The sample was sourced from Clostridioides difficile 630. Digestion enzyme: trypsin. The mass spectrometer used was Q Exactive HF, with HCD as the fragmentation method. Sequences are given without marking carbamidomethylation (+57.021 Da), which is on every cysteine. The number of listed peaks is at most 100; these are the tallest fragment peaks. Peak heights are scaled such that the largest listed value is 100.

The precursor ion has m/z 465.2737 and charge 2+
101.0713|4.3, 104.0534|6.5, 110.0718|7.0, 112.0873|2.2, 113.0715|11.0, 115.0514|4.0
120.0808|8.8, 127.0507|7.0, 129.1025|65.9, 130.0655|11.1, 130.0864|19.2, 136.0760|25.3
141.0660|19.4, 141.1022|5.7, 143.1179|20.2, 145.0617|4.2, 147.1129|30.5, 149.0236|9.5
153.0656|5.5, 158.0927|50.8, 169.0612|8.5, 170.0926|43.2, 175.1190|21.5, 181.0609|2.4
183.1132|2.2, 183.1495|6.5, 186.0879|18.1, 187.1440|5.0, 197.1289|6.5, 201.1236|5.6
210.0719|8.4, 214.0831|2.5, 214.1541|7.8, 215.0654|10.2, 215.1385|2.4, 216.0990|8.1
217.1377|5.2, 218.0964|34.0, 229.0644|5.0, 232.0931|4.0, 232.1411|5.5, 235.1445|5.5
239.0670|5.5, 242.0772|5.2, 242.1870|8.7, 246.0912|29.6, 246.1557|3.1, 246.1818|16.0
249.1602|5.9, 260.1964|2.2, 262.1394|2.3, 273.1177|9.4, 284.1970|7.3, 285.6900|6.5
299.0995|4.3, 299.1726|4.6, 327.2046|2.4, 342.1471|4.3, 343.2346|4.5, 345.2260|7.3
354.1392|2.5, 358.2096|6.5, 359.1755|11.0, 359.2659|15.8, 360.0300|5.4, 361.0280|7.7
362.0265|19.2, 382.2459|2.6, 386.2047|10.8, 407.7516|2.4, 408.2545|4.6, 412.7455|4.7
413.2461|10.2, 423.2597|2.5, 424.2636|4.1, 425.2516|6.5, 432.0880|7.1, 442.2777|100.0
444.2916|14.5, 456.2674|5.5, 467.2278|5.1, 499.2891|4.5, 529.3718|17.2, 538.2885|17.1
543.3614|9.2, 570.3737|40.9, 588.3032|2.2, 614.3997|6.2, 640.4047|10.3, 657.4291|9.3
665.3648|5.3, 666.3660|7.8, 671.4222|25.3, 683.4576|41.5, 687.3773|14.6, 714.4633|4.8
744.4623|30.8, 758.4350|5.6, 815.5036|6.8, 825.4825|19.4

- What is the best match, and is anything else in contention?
  NASQGIIVK
Confidence: firm, 99%

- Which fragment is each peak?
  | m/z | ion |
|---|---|
| 147.1129 | y1 |
| 246.1818 | y2 |
| 359.2659 | y3 |
| 529.3718 | y5 |
| 657.4291 | y6 |
| 744.4623 | y7 |
| 815.5036 | y8 |
| 408.2545 | y8^2+ |
| 186.0879 | b2 |
| 273.1177 | b3 |
| 129.1025 | y1-H2O |
| 130.0864 | y1-NH3 |
| 640.4047 | y6-NH3 |
| 169.0612 | b2-NH3 |
| 158.0927 | a2 |
| 456.2674 | prec-H2O^2+ |
| 284.1970 | internal-GII |
| 299.1726 | internal-QGI |
| 386.2047 | internal-SQGI |
| 101.0713 | imm. Q |

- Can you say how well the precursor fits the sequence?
  Against the calculated m/z of 465.2744, the error is -1.4 ppm.

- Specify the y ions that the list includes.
  y1, y2, y3, y5, y6, y7 and y8.